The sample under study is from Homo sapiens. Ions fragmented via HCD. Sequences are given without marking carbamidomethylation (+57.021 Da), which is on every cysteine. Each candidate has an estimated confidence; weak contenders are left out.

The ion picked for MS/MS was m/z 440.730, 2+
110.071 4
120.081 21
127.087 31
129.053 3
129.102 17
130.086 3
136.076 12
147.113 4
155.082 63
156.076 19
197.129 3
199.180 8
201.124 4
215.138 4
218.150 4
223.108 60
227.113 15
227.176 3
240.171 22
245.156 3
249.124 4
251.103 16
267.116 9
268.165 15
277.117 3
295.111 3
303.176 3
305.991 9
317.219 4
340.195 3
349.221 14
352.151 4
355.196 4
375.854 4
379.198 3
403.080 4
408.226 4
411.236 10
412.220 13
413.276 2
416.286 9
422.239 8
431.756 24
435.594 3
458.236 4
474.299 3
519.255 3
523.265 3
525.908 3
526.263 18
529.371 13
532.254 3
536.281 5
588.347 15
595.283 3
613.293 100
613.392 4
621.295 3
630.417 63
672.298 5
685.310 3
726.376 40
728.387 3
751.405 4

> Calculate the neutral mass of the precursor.
879.445 Da, i.e. (m/z − 1.00728) × 2.

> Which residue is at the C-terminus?
H, that is, histidine.

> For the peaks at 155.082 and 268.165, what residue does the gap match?
The spacing comes out at 113.083. That corresponds to leucine or isoleucine (L/I), residue mass 113.084.

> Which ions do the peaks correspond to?
156.076 y1+ | 227.113 y2+ | 340.195 y3+ | 411.236 y4+ | 526.263 y5+ | 613.293 y6+ | 726.376 y7+ | 412.220 y8++ | 155.082 b2+ | 268.165 b3+ | 355.196 b4+ | 595.283 y6-H2O+ | 127.087 a2+ | 240.171 a3+ | 201.124 internal-IS | 110.071 imm(H)

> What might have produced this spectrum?
- GPISDALAH (high)

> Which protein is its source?
Activity-dependent neuroprotector homeobox protein (ADNP, Q9H2P0), residues 633 to 641.

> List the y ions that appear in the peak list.
y1, y2, y3, y4, y5, y6, y7 and y8.